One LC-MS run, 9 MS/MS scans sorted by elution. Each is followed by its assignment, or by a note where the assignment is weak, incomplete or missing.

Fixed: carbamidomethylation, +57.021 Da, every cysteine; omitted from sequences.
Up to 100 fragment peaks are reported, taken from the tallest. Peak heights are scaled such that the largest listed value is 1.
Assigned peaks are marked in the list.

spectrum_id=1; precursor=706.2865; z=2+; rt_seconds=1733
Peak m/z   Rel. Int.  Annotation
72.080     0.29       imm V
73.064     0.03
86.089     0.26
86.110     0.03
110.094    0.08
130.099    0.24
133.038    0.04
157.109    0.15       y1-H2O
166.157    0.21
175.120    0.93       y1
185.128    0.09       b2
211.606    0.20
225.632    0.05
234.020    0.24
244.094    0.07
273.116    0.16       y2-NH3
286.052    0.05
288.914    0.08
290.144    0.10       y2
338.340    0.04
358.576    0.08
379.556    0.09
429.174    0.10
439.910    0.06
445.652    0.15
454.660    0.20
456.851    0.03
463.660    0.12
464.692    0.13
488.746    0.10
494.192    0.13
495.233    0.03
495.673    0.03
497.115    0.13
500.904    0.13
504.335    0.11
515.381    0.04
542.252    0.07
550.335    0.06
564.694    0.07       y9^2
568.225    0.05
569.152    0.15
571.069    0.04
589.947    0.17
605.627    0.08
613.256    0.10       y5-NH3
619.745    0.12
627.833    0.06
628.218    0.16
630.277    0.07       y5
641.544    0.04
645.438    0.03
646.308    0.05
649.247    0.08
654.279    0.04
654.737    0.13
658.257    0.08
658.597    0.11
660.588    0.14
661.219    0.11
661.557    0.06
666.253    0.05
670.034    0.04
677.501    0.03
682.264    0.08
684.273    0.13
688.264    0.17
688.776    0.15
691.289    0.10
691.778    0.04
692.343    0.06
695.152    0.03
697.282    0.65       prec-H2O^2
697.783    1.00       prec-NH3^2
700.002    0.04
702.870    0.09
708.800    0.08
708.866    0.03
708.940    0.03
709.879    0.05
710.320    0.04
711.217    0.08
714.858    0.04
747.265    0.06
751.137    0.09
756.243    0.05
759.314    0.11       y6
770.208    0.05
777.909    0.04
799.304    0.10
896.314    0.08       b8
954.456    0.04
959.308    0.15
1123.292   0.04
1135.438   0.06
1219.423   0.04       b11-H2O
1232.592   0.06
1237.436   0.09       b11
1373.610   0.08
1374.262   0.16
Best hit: LAVSDEENPEDR with a calcium ion in place of two protons (+37.947 Da) (unlocalised)
Reliability: 90%
Could also be: -

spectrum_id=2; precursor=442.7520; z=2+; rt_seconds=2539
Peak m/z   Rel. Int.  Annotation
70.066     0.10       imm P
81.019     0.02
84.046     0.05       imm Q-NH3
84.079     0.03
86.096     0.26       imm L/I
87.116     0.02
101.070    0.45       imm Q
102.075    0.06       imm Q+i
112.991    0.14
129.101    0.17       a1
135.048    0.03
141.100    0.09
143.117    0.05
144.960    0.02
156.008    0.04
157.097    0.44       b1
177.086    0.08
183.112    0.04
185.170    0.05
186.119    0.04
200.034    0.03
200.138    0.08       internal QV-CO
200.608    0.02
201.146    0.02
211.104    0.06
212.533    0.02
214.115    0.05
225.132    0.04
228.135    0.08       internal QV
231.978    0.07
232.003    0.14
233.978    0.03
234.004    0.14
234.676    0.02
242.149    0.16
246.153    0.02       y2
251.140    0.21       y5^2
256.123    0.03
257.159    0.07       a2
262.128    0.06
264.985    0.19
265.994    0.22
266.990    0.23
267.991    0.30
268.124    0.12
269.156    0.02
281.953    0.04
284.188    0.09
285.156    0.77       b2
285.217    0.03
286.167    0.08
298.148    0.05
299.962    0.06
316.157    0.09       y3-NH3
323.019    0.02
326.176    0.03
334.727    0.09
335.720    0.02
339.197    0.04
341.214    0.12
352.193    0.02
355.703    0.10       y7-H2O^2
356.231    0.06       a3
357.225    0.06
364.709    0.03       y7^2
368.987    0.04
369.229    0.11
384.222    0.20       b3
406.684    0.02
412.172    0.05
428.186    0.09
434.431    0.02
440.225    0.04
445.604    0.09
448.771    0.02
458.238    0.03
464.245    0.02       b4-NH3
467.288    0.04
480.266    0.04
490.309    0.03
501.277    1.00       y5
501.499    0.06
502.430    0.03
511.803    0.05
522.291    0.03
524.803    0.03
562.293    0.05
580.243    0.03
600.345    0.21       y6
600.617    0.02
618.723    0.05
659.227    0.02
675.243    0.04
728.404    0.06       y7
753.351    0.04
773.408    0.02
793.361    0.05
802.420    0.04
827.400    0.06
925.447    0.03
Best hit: [+43.0058]-IQVPASAR
Reliability: 80%
Could also be: something unlisted - 20%

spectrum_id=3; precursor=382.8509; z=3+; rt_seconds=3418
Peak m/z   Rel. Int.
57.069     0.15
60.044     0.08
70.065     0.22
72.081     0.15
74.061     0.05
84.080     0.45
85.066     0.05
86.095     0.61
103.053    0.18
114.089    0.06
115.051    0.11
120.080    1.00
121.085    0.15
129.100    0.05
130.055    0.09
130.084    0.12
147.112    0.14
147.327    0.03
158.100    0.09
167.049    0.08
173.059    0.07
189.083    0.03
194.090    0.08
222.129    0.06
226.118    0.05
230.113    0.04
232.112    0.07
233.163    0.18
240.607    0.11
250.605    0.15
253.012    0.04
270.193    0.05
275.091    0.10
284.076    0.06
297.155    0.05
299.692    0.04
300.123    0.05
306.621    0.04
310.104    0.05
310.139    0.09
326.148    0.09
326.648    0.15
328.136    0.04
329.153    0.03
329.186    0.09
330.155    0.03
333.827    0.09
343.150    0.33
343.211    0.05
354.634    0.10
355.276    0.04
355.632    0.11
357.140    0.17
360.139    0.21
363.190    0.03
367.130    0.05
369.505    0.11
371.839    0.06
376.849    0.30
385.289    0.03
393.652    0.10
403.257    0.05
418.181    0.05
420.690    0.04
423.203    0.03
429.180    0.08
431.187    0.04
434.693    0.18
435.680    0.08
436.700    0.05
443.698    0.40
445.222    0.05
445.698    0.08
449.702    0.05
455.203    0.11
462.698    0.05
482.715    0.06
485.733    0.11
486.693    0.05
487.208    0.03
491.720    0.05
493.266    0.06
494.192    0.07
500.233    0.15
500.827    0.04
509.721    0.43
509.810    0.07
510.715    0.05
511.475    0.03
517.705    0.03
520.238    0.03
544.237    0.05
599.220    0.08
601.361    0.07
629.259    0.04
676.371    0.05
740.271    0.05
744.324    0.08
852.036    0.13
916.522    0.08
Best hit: unidentified

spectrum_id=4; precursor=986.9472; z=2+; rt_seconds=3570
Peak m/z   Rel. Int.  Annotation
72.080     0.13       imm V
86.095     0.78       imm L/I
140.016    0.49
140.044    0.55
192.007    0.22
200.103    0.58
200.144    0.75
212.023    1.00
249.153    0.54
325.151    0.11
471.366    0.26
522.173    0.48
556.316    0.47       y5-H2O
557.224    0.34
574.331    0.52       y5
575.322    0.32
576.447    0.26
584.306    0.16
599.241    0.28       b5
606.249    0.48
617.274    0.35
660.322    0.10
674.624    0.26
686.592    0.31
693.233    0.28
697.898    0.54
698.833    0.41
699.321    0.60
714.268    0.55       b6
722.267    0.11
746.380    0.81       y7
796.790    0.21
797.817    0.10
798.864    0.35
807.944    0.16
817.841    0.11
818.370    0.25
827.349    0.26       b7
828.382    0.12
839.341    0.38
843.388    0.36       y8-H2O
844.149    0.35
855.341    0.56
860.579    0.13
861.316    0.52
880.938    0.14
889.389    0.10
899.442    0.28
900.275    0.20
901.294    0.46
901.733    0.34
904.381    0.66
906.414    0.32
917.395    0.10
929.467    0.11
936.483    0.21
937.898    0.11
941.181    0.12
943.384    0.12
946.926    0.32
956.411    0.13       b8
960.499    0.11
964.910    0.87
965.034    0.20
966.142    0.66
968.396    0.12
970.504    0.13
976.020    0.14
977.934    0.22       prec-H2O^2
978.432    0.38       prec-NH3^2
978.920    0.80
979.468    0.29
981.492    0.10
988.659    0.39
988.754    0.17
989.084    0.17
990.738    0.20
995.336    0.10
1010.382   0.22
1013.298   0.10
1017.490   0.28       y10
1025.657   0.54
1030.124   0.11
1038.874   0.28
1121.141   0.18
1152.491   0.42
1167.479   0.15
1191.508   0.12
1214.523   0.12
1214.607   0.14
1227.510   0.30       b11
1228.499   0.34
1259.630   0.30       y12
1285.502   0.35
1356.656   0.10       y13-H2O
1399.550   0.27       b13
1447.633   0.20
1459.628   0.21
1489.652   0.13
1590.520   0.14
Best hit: VFNTDDLEGVDGDTQAVR + a sodium ion in place of a proton (+21.982 Da) (site open)
Reliability: 30%
Could also be: something unlisted - 70%

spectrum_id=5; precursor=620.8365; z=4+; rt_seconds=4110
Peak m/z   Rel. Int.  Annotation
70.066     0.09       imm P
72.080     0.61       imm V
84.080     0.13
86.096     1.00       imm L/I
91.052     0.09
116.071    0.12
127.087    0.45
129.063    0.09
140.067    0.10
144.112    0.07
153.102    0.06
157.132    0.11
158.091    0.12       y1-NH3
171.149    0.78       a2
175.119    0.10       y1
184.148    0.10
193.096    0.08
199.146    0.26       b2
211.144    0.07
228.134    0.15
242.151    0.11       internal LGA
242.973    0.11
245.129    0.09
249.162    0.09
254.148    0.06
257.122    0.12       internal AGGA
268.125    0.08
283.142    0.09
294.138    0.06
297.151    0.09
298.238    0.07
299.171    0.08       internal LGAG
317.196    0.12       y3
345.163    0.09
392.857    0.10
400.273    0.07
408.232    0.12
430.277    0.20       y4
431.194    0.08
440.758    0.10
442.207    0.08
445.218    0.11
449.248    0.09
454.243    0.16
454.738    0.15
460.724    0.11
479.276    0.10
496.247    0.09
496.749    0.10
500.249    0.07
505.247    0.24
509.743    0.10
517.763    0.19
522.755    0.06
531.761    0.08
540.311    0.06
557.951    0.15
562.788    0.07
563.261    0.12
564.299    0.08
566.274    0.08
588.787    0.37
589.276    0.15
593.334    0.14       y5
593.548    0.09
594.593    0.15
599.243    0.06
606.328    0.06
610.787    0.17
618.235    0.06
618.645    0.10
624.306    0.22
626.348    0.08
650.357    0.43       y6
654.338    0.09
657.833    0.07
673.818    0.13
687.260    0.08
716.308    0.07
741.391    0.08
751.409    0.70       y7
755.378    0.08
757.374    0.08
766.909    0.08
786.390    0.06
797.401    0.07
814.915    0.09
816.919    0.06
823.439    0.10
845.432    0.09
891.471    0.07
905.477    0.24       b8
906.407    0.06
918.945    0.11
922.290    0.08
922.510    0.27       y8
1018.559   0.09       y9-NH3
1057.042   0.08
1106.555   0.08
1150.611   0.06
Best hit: VVPIEHTENLGAGGAIK[+43.0058]TGYLAAR
Reliability: 40%
Could also be: something unlisted - 60%

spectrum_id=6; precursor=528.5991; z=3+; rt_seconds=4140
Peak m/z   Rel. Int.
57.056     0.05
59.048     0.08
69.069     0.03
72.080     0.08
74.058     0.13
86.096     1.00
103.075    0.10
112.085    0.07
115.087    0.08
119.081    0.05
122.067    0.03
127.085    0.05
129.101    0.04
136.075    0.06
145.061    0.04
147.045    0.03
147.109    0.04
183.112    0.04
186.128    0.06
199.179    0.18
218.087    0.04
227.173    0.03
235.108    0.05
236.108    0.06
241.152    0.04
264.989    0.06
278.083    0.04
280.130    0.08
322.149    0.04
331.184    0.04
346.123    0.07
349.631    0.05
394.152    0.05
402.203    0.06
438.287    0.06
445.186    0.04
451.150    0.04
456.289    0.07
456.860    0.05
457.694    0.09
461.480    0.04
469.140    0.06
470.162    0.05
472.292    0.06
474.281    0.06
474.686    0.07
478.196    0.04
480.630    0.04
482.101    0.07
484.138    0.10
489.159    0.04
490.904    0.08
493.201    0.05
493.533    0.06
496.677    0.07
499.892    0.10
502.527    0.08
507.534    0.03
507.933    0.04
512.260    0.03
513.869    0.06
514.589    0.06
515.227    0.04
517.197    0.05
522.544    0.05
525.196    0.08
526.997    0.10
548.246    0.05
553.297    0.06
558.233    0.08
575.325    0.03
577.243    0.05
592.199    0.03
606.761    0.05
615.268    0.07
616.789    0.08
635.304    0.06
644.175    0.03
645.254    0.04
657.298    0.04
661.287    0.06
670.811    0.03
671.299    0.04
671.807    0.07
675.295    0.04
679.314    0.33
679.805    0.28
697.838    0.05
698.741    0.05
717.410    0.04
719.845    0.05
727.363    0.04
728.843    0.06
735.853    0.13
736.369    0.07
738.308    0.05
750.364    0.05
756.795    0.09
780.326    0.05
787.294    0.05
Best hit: unknown

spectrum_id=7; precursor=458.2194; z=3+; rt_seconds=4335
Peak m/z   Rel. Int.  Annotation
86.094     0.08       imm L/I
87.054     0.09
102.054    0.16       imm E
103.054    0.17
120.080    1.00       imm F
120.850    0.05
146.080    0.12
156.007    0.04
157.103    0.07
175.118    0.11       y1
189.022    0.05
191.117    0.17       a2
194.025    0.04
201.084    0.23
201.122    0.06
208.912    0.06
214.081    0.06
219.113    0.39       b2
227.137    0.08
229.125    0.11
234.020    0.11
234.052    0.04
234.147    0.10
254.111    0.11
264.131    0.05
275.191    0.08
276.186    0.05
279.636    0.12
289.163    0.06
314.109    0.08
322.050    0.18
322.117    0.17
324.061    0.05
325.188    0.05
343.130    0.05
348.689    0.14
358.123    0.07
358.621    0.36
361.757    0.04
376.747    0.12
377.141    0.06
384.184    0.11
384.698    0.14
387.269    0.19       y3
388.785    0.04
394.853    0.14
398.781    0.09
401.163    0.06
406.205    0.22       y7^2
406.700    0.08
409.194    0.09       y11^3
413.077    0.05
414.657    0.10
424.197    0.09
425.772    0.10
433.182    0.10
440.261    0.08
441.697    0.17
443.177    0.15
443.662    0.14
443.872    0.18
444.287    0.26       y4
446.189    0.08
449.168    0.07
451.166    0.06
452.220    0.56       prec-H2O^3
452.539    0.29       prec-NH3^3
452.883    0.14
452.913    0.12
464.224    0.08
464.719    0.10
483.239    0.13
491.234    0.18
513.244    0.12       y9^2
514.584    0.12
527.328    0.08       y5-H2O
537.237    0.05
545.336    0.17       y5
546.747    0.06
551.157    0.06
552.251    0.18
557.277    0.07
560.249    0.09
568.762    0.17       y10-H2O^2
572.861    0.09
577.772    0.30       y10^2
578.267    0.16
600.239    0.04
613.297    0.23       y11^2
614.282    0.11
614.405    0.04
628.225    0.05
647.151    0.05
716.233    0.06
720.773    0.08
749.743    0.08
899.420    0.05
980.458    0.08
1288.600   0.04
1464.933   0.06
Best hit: FAEVDDITGIVR plus a calcium ion in place of two protons (+37.947 Da), site not determined
Reliability: 90%
Could also be: -

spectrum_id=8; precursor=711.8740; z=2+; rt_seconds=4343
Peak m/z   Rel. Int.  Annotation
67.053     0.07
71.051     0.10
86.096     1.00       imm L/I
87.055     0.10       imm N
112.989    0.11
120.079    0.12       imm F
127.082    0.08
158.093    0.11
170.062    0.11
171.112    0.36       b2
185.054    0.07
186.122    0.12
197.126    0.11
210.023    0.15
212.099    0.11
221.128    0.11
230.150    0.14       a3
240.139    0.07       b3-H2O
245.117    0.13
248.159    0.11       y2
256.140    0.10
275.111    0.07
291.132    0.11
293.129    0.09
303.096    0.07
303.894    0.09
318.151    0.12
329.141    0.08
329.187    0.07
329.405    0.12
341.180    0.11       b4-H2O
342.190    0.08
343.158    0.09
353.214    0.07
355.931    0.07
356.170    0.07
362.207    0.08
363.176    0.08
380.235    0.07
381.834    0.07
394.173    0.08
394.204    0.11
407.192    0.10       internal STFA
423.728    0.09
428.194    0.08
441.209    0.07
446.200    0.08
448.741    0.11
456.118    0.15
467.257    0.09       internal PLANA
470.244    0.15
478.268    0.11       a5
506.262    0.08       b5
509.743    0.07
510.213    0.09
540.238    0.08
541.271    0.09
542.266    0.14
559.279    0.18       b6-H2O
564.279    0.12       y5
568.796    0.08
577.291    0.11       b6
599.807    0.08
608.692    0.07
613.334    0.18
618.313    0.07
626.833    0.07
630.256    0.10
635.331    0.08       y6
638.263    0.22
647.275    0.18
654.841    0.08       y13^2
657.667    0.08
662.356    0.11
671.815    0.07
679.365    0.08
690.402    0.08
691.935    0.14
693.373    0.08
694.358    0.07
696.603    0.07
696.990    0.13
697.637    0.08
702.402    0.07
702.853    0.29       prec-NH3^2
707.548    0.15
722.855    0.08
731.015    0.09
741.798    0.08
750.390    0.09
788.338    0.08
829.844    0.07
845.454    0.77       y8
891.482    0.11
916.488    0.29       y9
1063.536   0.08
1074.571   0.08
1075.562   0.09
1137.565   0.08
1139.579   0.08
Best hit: LGSTFAPLANAMTK selected as M+1
Reliability: 90%
Could also be: -

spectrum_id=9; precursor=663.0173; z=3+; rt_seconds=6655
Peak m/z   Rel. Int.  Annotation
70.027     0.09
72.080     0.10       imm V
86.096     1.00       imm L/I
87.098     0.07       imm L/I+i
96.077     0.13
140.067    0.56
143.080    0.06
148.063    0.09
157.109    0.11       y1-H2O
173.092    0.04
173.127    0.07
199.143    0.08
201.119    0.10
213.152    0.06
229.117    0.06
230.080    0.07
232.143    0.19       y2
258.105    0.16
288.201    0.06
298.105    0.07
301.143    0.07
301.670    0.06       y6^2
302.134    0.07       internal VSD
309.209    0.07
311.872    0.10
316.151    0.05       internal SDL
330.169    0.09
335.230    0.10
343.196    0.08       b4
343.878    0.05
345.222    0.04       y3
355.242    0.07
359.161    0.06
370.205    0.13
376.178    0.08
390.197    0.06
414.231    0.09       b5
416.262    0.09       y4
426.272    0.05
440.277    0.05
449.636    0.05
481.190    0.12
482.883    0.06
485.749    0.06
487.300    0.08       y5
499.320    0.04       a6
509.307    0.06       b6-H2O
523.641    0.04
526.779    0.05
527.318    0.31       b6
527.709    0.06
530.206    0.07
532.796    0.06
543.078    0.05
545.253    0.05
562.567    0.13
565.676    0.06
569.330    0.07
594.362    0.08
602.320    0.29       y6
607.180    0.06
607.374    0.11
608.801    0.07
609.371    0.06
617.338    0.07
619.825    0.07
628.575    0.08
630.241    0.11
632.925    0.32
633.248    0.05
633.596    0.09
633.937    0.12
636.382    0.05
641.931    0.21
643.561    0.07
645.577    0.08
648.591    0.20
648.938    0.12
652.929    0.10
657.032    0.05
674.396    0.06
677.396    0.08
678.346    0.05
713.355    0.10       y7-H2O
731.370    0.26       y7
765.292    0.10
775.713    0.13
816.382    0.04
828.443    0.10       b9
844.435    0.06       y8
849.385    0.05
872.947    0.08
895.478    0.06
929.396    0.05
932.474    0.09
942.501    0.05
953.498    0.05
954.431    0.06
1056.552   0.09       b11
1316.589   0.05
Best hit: ITGAAIVSDLDSIEDAALGR
Reliability: 99%
Could also be: -

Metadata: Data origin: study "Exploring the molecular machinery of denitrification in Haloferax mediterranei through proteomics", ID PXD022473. The biological material was derived from Haloferax mediterranei ATCC 33500. The digestion used trypsin. Fragmentation type: CID.